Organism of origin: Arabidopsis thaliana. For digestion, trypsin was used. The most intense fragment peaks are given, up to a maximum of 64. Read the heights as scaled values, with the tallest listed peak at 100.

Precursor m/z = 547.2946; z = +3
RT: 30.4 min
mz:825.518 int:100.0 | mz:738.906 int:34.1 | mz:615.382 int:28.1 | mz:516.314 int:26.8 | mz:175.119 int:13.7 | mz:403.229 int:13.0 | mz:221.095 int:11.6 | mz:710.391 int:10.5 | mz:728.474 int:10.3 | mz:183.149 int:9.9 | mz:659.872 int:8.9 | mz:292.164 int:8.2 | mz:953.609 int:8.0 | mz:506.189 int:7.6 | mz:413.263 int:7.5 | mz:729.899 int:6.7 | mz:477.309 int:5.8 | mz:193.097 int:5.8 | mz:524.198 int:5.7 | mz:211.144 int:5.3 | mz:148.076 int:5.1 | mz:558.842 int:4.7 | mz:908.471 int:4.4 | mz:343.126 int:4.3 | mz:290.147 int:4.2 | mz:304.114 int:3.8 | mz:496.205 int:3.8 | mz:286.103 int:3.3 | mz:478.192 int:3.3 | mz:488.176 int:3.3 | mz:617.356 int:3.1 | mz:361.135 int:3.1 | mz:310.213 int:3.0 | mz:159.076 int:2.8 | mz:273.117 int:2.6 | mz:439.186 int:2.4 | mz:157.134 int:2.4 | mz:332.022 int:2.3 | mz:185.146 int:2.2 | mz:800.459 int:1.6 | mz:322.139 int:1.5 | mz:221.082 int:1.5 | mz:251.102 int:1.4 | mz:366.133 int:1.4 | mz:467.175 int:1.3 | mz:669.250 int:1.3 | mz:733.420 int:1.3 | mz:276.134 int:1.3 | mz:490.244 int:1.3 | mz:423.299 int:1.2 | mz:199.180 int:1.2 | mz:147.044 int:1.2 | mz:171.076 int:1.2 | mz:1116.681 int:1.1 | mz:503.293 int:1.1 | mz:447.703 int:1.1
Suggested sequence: YGTSDYKPIVLIDR (confidence 99%)
PTMs: none | Molecular formula: C75H118N18O23 | Explained intensity: 86% | Precursor neutral mass: 1638.862 Da | Order taken from the database: S4-D5, P8-I9
Fragment annotation:
m/z 159.08: int(GT)
m/z 175.12: y1
m/z 183.15: int(PI-CO)
m/z 193.10: a2
m/z 211.14: int(PI)
m/z 221.10: b2
m/z 273.12: y2-NH3
m/z 286.10: int(TSD-H2O)
m/z 290.15: y2
m/z 292.16: int(YK)
m/z 304.11: int(TSD)
m/z 310.21: int(PIV)
m/z 322.14: b3
m/z 361.14: int(GTSD)
m/z 403.23: y3
m/z 413.26: y7²⁺
m/z 423.30: int(PIVL)
m/z 447.70: b8-H2O²⁺
m/z 467.18: int(TSDY)
m/z 477.31: y8²⁺
m/z 496.21: a5
m/z 506.19: b5-H2O
m/z 516.31: y4
m/z 524.20: b5
m/z 558.84: y9²⁺
m/z 615.38: y5
m/z 659.87: y11²⁺
m/z 669.25: b6-H2O
m/z 710.39: y12²⁺
m/z 729.90: y13-H2O²⁺
m/z 738.91: y13²⁺
m/z 825.52: y7
m/z 953.61: y8
m/z 1116.68: y9